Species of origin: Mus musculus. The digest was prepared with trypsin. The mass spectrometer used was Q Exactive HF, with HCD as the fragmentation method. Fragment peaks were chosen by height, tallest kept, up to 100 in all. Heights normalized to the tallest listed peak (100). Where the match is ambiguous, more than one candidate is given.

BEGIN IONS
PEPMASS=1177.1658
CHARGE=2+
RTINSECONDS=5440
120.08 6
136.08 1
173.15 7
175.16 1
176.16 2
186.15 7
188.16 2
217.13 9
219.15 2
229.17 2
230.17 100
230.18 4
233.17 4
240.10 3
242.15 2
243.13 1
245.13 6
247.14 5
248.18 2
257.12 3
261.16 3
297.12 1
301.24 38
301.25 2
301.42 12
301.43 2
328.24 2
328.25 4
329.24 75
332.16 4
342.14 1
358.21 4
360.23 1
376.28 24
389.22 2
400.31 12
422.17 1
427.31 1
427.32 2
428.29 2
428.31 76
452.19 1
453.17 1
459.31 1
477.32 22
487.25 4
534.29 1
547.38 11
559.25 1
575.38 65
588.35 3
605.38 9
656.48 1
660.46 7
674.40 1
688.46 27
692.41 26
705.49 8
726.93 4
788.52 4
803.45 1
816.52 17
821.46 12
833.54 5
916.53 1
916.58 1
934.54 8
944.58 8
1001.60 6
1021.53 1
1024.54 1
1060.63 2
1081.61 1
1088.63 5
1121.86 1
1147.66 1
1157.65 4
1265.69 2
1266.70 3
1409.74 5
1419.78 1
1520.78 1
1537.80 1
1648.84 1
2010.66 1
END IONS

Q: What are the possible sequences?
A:
1) [+229.1629]-VVFLQQGSSPFLESQTK[+229.1629] | confident

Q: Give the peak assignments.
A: 230.17 -> intact tag, 428.31 -> b2, 329.24 -> b1, 575.38 -> b3, 301.24 -> a1, 688.46 -> b4, 692.41 -> y4, 376.28 -> y1, 477.32 -> y2, 816.52 -> b5, 400.31 -> a2, 821.46 -> y5, 547.38 -> a3, 605.38 -> y3, 217.13 -> internal-PF-CO, 934.54 -> y6, 944.58 -> b6, 660.46 -> a4, 120.08 -> immonium F, 245.13 -> internal-PF, 1001.60 -> b7, 247.14 -> internal-VF, 1088.63 -> b8, 1409.74 -> y11, 487.25 -> internal-PFLE, 358.21 -> internal-PFL, 788.52 -> a5, 332.16 -> internal-SPF, 233.17 -> internal-FL-CO, 1157.65 -> b9-H2O, 261.16 -> internal-FL, 257.12 -> internal-QQ, 588.35 -> y3-NH3, 242.15 -> internal-LQ, 219.15 -> internal-VF-CO, 1265.69 -> y9, 1060.63 -> a8, 389.22 -> internal-FLQ, 803.45 -> y5-H2O, 1537.80 -> y12, 916.58 -> a6, 1520.78 -> y12-NH3, 459.31 -> y2-H2O, 1648.84 -> y13-NH3, 674.40 -> y4-H2O, 1081.61 -> y7, 916.53 -> y6-H2O, 360.23 -> internal-VFL, 243.13 -> internal-LE, 1419.78 -> b11

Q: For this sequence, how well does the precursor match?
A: m/z (calc) = 1177.1620; error = +3.2 ppm.

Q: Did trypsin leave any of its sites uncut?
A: None present.

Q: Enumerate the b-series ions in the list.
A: b1, b2, b3, b4, b5, b6, b7, b8 and b11.